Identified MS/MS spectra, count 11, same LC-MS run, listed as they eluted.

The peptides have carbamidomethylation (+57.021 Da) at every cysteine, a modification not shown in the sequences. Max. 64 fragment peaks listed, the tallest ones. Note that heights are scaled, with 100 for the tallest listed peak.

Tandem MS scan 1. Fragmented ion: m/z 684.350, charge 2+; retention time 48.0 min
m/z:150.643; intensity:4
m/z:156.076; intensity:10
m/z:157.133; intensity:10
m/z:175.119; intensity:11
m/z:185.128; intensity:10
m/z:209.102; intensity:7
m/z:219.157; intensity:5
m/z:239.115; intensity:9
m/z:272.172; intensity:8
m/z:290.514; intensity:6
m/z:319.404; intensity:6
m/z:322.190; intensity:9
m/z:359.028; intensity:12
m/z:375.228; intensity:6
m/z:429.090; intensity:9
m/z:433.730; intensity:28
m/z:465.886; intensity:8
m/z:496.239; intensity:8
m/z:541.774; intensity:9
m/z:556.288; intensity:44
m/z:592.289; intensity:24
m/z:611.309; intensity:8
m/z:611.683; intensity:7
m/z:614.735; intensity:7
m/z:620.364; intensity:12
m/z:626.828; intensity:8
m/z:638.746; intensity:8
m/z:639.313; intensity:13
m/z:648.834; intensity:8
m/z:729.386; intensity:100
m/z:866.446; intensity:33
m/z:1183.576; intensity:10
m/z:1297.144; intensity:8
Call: ALTSEHPEQSLR, very strong, 99%
Marked peaks: 157.133 is a2; 175.119 is y1; 185.128 is b2; 375.228 is y3; 433.730 is y7^2+; 541.774 is y9^2+; 592.289 is y10^2+; 639.313 is b6; 648.834 is y11^2+; 729.386 is y6; 866.446 is y7; 1183.576 is y10

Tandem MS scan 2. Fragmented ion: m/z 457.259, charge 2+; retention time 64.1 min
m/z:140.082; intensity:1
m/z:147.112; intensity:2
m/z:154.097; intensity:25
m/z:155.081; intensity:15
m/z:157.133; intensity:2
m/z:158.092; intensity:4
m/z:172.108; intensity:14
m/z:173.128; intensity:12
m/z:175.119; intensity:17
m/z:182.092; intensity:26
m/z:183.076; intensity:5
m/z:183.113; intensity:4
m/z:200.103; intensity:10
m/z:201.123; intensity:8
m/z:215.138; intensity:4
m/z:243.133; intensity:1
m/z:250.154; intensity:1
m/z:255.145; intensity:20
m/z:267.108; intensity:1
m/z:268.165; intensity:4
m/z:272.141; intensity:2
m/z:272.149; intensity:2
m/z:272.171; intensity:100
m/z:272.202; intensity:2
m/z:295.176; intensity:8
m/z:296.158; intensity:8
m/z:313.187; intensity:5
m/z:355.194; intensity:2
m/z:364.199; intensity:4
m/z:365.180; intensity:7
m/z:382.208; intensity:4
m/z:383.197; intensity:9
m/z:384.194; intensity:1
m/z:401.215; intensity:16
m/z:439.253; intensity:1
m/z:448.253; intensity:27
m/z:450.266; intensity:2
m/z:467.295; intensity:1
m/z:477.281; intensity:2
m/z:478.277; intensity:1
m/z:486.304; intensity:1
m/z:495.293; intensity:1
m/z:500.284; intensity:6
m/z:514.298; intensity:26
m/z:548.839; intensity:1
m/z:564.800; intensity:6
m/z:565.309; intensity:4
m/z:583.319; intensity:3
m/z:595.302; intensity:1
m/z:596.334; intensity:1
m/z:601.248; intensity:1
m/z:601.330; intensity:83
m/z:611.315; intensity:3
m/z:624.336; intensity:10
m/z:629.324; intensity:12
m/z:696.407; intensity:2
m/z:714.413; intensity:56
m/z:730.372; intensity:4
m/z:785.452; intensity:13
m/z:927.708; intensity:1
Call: QALSLEPR, very strong, 99%
Marked peaks: 158.092 is y1-NH3; 172.108 is a2; 173.128 is int(LS-CO); 175.119 is y1; 182.092 is b2-H2O; 183.076 is b2-NH3; 183.113 is int(LS-H2O); 200.103 is b2; 201.123 is int(LS); 215.138 is int(LE-CO); 243.133 is int(LE); 255.145 is y2-NH3; 272.171 is y2; 295.176 is b3-H2O; 296.158 is b3-NH3; 313.187 is b3; 382.208 is b4-H2O; 401.215 is y3; 448.253 is precursor-H2O^2+; 495.293 is b5-H2O; 514.298 is y4; 583.319 is y5-H2O; 601.330 is y5; 624.336 is b6-H2O; 696.407 is y6-H2O; 714.413 is y6; 785.452 is y7

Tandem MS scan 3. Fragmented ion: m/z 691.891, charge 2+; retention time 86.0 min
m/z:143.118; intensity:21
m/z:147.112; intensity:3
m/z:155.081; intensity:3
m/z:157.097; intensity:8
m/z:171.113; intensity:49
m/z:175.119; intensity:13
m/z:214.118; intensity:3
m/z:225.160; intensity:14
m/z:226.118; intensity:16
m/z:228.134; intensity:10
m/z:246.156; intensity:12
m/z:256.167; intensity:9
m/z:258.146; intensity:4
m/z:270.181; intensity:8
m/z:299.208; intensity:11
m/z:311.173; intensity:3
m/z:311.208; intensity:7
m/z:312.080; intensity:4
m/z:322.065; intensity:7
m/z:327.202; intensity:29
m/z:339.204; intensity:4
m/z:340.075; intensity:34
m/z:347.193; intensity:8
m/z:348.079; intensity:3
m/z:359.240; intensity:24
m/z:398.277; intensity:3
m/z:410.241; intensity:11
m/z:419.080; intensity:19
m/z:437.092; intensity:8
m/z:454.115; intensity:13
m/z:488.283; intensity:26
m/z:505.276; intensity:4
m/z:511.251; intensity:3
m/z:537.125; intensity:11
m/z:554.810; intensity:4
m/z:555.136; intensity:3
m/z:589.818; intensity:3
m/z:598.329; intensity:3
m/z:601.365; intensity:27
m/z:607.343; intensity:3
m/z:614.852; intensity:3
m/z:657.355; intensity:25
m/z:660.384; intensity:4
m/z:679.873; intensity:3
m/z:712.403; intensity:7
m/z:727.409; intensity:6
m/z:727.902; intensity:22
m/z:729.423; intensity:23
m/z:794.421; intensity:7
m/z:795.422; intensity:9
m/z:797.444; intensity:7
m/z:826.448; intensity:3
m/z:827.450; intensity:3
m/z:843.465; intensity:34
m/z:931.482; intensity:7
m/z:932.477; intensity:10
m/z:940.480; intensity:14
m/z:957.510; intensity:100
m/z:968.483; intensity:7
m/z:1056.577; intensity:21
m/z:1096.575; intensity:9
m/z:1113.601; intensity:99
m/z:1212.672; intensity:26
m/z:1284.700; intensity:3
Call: VAVGVNNQLELAR, very strong, 99%
Marked peaks: 143.118 is a2; 157.097 is int(VG); 171.113 is b2; 175.119 is y1; 214.118 is int(VN); 228.134 is int(AVG); 246.156 is y2; 256.167 is int(VGV); 270.181 is b3; 299.208 is a4; 327.202 is b4; 359.240 is y3; 488.283 is y4; 598.329 is y11-NH3^2+; 601.365 is y5; 712.403 is y6-NH3; 729.423 is y6; 826.448 is y7-NH3; 843.465 is y7; 940.480 is y8-NH3; 957.510 is y8; 1056.577 is y9; 1096.575 is y10-NH3; 1113.601 is y10; 1212.672 is y11

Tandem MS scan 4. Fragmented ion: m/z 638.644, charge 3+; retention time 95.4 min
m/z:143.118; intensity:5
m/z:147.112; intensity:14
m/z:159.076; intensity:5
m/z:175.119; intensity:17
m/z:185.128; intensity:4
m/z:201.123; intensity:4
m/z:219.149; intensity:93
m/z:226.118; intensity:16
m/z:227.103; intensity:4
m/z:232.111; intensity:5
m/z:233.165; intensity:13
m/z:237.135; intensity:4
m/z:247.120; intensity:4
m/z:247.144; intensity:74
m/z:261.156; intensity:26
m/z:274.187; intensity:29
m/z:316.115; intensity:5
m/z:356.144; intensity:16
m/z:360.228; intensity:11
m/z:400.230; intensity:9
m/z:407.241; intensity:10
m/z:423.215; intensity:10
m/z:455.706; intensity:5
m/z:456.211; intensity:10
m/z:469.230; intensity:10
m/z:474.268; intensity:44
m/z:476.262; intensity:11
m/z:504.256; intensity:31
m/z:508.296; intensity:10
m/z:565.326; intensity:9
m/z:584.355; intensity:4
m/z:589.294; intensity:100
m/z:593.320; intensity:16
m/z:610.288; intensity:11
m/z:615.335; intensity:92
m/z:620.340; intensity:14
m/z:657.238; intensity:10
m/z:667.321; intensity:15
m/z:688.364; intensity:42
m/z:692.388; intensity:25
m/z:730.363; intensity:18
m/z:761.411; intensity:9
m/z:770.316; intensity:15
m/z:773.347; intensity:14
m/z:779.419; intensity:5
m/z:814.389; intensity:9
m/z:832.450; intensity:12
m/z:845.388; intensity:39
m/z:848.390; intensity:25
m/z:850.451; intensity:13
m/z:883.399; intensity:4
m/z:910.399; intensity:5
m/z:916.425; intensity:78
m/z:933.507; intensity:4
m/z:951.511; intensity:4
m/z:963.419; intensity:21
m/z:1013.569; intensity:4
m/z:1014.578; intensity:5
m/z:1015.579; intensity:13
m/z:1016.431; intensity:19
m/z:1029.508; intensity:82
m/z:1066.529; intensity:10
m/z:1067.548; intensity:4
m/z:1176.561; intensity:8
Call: GIVHWVSATDCVDAEVR, very strong, 99%
Marked peaks: 143.118 is a2; 175.119 is y1; 274.187 is y2; 316.115 is int(DAE); 407.241 is b4; 423.215 is int(VHW); 474.268 is y4; 565.326 is a5; 589.294 is y5; 593.320 is b5; 688.364 is y6; 692.388 is b6; 761.411 is b7-H2O; 779.419 is b7; 832.450 is b8-H2O; 848.390 is y7; 850.451 is b8; 951.511 is b9; 963.419 is y8; 1066.529 is b10

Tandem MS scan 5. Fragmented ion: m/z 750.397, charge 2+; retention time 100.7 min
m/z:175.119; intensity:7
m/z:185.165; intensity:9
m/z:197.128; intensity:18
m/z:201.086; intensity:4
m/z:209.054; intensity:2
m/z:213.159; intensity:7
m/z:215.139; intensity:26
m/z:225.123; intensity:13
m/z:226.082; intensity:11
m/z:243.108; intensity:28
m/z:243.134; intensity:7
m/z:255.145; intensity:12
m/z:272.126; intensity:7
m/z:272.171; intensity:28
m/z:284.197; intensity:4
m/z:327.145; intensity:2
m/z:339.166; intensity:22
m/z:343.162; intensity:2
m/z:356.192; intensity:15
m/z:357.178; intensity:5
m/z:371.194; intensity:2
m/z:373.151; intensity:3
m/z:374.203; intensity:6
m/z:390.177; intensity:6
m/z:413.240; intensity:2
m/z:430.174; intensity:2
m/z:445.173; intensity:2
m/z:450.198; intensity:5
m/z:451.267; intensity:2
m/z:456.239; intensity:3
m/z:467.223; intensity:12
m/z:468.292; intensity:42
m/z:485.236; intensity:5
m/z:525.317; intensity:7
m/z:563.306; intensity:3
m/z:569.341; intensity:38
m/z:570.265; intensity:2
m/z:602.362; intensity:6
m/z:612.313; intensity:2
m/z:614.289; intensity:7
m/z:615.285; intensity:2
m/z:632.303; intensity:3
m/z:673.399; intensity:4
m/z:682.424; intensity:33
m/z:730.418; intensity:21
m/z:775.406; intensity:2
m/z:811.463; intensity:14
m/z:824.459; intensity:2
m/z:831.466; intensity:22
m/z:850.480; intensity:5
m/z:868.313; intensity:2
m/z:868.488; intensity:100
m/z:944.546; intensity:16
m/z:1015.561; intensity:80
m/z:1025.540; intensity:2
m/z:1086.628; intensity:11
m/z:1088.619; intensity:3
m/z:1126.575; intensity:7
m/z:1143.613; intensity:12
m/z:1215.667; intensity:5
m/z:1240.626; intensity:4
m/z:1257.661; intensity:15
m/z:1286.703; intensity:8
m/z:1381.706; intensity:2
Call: EINQFGEITPVPR, very strong, 99%
Marked peaks: 175.119 is y1; 197.128 is int(PV); 215.139 is a2; 225.123 is b2-H2O; 243.108 is int(NQ); 243.134 is b2; 255.145 is y2-NH3; 272.171 is y2; 339.166 is b3-H2O; 356.192 is int(INQ); 357.178 is b3; 390.177 is int(NQF); 451.267 is y4-NH3; 467.223 is b4-H2O; 468.292 is y4; 485.236 is b4; 563.306 is y10-H2O^2+; 569.341 is y5; 614.289 is b5-H2O; 632.303 is b5; 682.424 is y6; 811.463 is y7; 850.480 is y8-H2O; 868.488 is y8; 1015.561 is y9; 1143.613 is y10; 1240.626 is y11-NH3; 1257.661 is y11
Further peaks fit a co-eluting peptide: LVAEAALTGAGTGVIR [z=2] - 213.159 is b2; 284.197 is b3; 413.240 is b4; 602.362 is y6; 673.399 is y7; 730.418 is y8; 831.466 is y9; 944.546 is y10; 1086.628 is y12; 1215.667 is y13; 1286.703 is y14

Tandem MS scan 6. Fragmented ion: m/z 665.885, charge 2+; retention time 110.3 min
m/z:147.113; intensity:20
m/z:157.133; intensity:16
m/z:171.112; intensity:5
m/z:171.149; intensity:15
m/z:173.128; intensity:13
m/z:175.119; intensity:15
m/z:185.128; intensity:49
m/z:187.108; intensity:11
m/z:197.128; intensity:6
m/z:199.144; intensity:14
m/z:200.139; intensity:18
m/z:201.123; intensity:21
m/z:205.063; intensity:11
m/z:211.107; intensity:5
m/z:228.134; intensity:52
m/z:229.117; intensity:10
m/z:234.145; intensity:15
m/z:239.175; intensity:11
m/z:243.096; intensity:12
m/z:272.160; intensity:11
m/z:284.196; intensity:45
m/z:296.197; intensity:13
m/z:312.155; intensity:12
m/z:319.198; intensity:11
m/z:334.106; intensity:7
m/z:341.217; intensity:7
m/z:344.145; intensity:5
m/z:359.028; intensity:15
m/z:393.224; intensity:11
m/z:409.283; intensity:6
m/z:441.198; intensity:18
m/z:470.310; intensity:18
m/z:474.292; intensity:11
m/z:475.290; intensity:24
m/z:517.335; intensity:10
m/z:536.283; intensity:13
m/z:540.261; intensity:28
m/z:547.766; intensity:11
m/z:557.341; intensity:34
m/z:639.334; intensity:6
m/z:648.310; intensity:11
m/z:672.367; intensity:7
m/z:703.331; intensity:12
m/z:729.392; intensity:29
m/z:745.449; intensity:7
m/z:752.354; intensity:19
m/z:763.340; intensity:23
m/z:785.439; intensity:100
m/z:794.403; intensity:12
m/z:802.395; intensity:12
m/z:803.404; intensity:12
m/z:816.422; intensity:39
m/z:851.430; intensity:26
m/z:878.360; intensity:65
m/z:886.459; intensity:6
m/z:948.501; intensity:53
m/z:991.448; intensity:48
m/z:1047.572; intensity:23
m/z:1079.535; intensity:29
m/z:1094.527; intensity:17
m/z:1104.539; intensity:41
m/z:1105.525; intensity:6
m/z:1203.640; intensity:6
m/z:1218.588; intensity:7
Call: LAVVYPVDEVVK, very strong, 99%
Marked peaks: 147.113 is y1; 157.133 is a2; 185.128 is b2; 284.196 is b3; 312.155 is int(PVD); 344.145 is int(VDE); 393.224 is y7^2+; 441.198 is int(PVDE); 474.292 is y4; 639.334 is int(PVDEVV); 785.439 is y7; 948.501 is y8; 1047.572 is y9
Further peaks fit a co-eluting peptide: DGILHSEVIDVSGDSPVVR [z=3] - 175.119 is y1; 470.310 is y4; 536.283 is b5; 557.341 is y5; 672.367 is y6; 729.392 is y7; 752.354 is b7; 816.422 is y8; 851.430 is b8; 1079.535 is b10

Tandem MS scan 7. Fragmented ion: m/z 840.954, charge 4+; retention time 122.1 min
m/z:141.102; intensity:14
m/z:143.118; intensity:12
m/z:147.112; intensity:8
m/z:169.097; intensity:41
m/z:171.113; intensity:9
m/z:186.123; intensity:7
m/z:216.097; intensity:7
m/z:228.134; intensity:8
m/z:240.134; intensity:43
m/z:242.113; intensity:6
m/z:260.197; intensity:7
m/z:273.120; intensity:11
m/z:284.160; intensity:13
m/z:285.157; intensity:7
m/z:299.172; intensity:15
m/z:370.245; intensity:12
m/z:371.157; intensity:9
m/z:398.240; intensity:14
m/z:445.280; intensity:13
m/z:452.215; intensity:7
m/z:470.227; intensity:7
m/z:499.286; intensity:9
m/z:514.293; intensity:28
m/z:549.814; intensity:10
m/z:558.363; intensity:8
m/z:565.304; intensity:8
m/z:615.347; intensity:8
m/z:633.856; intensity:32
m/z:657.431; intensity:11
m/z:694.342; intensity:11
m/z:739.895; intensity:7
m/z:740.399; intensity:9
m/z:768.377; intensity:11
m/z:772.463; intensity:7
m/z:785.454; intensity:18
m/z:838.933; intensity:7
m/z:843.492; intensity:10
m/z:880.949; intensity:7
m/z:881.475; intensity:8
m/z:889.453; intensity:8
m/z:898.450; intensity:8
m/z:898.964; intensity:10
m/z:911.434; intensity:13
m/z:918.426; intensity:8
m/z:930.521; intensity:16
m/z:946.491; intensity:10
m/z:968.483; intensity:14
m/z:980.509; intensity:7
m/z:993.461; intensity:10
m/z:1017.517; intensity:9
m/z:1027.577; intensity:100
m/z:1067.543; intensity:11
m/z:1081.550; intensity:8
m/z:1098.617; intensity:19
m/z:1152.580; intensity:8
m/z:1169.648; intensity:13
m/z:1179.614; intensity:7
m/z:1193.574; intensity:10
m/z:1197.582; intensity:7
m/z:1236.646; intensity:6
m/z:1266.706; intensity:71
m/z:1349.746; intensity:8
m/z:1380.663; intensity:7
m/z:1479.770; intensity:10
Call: AVGGLTTGKPPEQIESETLSVPAAPSADVLGQLK, very strong, 99%
Marked peaks: 141.102 is int(PA-CO); 143.118 is a2; 147.112 is y1; 169.097 is int(PA); 171.113 is b2; 186.123 is int(GK); 228.134 is b3; 240.134 is int(PAA); 260.197 is y2; 284.160 is int(SVP); 285.157 is b4; 299.172 is int(LGQ); 370.245 is y3-H2O; 371.157 is int(PSAD); 398.240 is b5; 445.280 is y4; 452.215 is int(PPEQ); 470.227 is int(PSADV); 499.286 is b6; 514.293 is y10^2+; 549.814 is y11^2+; 558.363 is y5; 633.856 is y13^2+; 657.431 is y6; 694.342 is int(PPEQIE); 739.895 is b15^2+; 740.399 is b15^2+ isotope; 772.463 is y7; 785.454 is b9; 838.933 is b17-H2O^2+; 843.492 is y8; 889.453 is b18-H2O^2+; 898.450 is b18^2+; 930.521 is y9; 946.491 is b19-NH3^2+; 1027.577 is y10; 1098.617 is y11; 1169.648 is y12; 1236.646 is b13; 1266.706 is y13; 1349.746 is b14

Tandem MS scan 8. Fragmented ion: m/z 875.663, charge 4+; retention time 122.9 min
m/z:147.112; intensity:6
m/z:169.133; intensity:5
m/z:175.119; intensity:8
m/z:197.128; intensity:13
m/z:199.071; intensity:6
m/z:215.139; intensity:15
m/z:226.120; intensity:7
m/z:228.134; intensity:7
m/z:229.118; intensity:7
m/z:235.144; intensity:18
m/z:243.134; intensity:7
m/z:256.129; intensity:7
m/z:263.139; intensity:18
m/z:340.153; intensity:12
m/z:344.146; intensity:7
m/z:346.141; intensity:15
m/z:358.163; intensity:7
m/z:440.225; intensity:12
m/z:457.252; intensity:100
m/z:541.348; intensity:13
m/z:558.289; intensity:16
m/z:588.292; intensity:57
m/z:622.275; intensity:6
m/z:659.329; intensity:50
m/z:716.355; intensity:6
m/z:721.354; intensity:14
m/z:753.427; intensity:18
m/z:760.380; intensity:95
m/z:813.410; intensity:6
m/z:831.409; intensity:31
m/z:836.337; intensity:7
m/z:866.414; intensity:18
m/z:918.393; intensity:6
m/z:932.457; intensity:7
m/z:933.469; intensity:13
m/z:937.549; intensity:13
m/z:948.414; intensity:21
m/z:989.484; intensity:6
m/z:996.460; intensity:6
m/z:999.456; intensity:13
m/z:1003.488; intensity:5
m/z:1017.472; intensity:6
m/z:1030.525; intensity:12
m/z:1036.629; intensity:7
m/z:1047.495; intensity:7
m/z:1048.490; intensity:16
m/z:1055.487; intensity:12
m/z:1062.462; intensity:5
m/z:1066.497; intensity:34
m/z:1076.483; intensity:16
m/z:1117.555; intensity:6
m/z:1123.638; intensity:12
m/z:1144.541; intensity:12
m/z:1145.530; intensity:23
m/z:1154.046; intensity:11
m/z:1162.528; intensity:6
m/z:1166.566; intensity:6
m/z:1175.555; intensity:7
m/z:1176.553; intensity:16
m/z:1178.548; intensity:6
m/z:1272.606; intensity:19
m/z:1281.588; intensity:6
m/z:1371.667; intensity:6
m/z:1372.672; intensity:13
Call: YVEENNSVVGAPQMHPEDLPVFDTATAMPGQR, strong, 90%
Marked peaks: 169.133 is int(PV-CO); 175.119 is y1; 197.128 is int(PV); 226.120 is int(PQ); 228.134 is int(VGA); 229.118 is int(VE); 235.144 is a2; 263.139 is b2; 340.153 is int(VEE-H2O); 358.163 is int(VEE); 440.225 is y4-NH3; 457.252 is y4; 588.292 is y5; 659.329 is y6; 760.380 is y7; 813.410 is y8-H2O; 831.409 is y8; 836.337 is b7; 918.393 is b8-NH3; 932.457 is y9; 1017.472 is b9-NH3; 1047.495 is y10; 1048.490 is y19-NH3^2+; 1055.487 is b19^2+; 1144.541 is b11-H2O; 1145.530 is b11-NH3; 1162.528 is b11; 1176.553 is y11-H2O; 1372.672 is y13-H2O

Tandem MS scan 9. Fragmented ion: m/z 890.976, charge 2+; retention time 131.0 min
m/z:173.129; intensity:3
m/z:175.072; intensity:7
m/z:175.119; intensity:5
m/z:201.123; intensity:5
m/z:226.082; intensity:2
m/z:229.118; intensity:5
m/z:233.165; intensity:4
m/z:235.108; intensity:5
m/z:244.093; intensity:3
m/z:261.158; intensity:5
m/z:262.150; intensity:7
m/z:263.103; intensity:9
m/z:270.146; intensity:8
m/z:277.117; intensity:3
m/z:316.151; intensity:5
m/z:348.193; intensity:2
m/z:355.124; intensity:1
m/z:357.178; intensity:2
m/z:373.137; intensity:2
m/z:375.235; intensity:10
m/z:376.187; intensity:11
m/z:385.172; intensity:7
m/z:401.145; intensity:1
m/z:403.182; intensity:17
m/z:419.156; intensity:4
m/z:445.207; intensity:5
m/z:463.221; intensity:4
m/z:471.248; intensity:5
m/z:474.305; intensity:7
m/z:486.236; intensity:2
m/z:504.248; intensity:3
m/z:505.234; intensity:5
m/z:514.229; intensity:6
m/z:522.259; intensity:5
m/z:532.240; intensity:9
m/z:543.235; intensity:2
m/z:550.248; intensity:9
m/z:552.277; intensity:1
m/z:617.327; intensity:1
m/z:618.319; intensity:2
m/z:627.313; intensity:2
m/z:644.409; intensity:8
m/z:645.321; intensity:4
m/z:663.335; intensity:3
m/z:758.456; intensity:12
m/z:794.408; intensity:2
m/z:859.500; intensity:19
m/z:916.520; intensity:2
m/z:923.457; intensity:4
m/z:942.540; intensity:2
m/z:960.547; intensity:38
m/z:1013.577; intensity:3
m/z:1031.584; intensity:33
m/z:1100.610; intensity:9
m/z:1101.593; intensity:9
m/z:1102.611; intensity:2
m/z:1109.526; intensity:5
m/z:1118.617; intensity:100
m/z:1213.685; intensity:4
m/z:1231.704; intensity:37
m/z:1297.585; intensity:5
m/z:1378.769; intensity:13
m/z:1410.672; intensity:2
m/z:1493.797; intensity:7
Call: SSLDFLSATTNGLVLSR, very strong, 99%
Marked peaks: 173.129 is int(SL-CO); 175.072 is b2; 175.119 is y1; 201.123 is int(SL); 229.118 is int(LD); 233.165 is int(FL-CO); 235.108 is int(DF-CO); 261.158 is int(FL); 262.150 is y2; 263.103 is int(DF); 270.146 is b3-H2O; 316.151 is int(SLD); 348.193 is int(FLS); 375.235 is y3; 376.187 is int(LDF); 385.172 is b4-H2O; 403.182 is b4; 463.221 is int(SLDF); 474.305 is y4; 522.259 is a5; 532.240 is b5-H2O; 550.248 is b5; 644.409 is y6; 645.321 is b6-H2O; 663.335 is b6; 758.456 is y7; 859.500 is y8; 942.540 is y9-H2O; 960.547 is y9; 1013.577 is y10-H2O; 1031.584 is y10; 1100.610 is y11-H2O; 1101.593 is y11-NH3; 1118.617 is y11; 1213.685 is y12-H2O; 1231.704 is y12; 1378.769 is y13; 1493.797 is y14
Further peaks fit a co-eluting peptide: ENELGMWEELNSFGK [z=2] - 244.093 is b2; 373.137 is b3; 552.277 is y5; 794.408 is y7; 1109.526 is y9; 1297.585 is y11; 1410.672 is y12

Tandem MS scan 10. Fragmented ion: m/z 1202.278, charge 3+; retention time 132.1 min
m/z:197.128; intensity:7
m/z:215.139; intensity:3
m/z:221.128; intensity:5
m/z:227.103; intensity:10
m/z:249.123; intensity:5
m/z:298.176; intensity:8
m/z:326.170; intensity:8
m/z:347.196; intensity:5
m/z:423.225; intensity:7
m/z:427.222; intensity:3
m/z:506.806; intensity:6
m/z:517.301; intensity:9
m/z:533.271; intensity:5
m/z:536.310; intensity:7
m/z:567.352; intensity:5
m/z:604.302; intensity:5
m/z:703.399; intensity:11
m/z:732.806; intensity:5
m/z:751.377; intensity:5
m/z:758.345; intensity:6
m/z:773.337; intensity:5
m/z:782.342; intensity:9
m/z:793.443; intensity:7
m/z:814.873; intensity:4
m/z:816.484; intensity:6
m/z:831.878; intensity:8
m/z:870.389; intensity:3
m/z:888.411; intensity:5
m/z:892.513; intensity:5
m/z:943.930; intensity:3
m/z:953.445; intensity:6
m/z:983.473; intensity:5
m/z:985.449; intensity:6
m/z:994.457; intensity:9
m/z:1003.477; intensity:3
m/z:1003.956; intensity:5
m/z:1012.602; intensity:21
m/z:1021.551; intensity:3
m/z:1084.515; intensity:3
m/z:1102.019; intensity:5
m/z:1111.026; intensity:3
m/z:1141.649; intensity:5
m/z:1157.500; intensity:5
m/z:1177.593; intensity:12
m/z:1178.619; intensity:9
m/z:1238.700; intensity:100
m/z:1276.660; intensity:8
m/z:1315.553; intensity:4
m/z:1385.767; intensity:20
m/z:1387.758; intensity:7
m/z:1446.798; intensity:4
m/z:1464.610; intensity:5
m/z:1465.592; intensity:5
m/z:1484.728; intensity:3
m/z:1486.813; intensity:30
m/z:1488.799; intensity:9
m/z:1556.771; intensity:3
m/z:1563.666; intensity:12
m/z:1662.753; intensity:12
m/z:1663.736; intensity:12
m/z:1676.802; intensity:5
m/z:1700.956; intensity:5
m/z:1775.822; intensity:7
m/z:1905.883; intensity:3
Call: FTGTGDTLCESSHAVVLETITFPEPVISVAVEAK, strong, 90%
Marked peaks: 197.128 is int(PV); 215.139 is int(TL); 221.128 is a2; 227.103 is int(PE); 249.123 is b2; 326.170 is int(EPV); 347.196 is y3; 423.225 is int(PEPV); 506.806 is y10^2+; 517.301 is y5; 536.310 is int(PEPVI); 567.352 is int(PVISVA); 703.399 is y7; 732.806 is b14^2+; 773.337 is b15-H2O^2+; 782.342 is b15^2+; 816.484 is y8; 831.878 is b16^2+; 888.411 is b17^2+; 943.930 is b18-H2O^2+; 994.457 is b19-H2O^2+; 1003.477 is b19^2+; 1012.602 is y10; 1141.649 is y11; 1238.700 is y12; 1385.767 is y13; 1464.610 is b14; 1486.813 is y14; 1563.666 is b15; 1662.753 is b16; 1700.956 is y16; 1775.822 is b17

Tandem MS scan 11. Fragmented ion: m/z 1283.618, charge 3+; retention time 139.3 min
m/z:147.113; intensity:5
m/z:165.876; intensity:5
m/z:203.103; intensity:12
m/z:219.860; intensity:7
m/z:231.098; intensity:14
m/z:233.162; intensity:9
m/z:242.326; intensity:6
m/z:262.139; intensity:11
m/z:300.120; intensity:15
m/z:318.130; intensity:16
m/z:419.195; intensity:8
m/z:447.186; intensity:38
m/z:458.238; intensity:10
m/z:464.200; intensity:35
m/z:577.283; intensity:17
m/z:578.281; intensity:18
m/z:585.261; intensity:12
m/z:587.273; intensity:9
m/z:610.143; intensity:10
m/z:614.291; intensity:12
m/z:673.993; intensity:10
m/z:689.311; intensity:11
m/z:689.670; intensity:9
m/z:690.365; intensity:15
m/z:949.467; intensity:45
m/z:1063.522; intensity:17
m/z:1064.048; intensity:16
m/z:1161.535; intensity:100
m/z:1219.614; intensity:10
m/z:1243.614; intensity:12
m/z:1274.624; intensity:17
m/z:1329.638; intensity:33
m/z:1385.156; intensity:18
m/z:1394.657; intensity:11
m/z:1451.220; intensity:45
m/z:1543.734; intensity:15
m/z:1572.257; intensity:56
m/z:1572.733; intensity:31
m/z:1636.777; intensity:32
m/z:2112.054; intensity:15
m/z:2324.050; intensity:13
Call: TESFIEGWLQGDSSWGRPVDVEVLPDGAMLISDDK, strong, 90%
Marked peaks: 147.113 is y1; 203.103 is a2; 231.098 is b2; 262.139 is y2; 300.120 is b3-H2O; 318.130 is b3; 447.186 is b4-H2O; 464.200 is y4; 577.283 is y5; 578.281 is b5; 689.311 is b6-H2O; 690.365 is y6; 949.467 is y9; 1161.535 is y11; 1243.614 is y23^2+; 1274.624 is y12; 1329.638 is y25^2+; 1385.156 is y26-NH3^2+; 1636.777 is b30^2+

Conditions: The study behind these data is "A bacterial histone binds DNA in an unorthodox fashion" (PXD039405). The study tests whether the histone-fold protein Bd0055 is an abundant chromatin component in the predatory bacterium Bdellovibrio bacteriovorus. Label-free proteomics was done on whole cell extracts of attack-phase cells and on sucrose-gradient fractions (soluble top fraction versus nucleoid fraction) to measure protein abundance and nucleoid enrichment. This deposit holds whole cell extract runs and top-fraction runs, each in duplicate. Sample details: organism: Bdellovibrio bacteriovorus; material: cells; extract: whole cell extract; method: Q Exactive, HCD, 120 min gradient. Digestion was done with trypsin. Precursors were fragmented using HCD.